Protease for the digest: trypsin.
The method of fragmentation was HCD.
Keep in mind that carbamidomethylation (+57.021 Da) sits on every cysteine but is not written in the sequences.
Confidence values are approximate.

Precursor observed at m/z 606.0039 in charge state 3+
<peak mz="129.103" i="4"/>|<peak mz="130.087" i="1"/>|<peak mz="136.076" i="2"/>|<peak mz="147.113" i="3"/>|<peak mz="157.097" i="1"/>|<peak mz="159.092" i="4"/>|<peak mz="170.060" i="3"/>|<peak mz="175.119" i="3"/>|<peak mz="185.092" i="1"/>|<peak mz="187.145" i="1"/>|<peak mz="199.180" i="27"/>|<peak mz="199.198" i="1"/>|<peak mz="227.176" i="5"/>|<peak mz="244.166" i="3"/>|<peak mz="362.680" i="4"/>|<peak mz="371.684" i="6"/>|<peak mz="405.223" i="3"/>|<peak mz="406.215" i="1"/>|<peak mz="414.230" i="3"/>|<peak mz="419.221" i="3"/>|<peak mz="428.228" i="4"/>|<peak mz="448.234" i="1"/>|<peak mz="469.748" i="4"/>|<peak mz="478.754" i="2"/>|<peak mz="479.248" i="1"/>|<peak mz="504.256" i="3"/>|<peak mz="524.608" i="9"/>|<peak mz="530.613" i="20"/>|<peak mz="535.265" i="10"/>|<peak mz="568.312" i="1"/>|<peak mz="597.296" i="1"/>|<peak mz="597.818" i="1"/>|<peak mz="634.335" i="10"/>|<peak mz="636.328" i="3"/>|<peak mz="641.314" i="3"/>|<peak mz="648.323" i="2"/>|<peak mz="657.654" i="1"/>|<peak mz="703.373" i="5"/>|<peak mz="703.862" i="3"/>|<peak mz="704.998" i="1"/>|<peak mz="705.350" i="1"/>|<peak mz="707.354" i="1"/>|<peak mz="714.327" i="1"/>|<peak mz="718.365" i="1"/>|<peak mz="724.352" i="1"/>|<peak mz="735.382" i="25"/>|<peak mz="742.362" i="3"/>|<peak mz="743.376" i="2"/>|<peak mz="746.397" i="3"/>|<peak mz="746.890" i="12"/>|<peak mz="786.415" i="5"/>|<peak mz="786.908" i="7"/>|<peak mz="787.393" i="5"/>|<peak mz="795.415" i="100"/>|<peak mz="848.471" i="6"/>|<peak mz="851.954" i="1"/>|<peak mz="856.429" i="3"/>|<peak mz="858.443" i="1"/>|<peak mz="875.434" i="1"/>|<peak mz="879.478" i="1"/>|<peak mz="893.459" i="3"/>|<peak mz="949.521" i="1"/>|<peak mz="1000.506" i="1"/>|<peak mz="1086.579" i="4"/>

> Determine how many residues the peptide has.
The peptide has 15 residues.

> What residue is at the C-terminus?
Arginine (R)

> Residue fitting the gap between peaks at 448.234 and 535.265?
The gap comes to 87.031. The residue that fits is serine (S), residue mass 87.032.

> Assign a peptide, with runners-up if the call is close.
  LLPSYRHTITVSCLR (prob. 99%)

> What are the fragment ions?
795.415 = y(13)++ | 199.180 = a(2) | 735.382 = y(6) | 530.613 = y(13)+++ | 746.890 = y(12)++ | 535.265 = y(4) | 634.335 = y(5) | 786.908 = y(13)-NH3++ | 848.471 = y(7) | 227.176 = b(2) | 786.415 = y(13)-H2O++ | 703.373 = y(11)++ | 1086.579 = y(9) | 175.119 = y(1) | 641.314 = int(PSYRH) | 504.256 = int(PSYR) | 742.362 = int(PSYRHT) | 136.076 = Imm-Y | 851.954 = y(14)++ | 949.521 = y(8) | 185.092 = int(PS) | 448.234 = y(3) | 157.097 = int(PS-CO)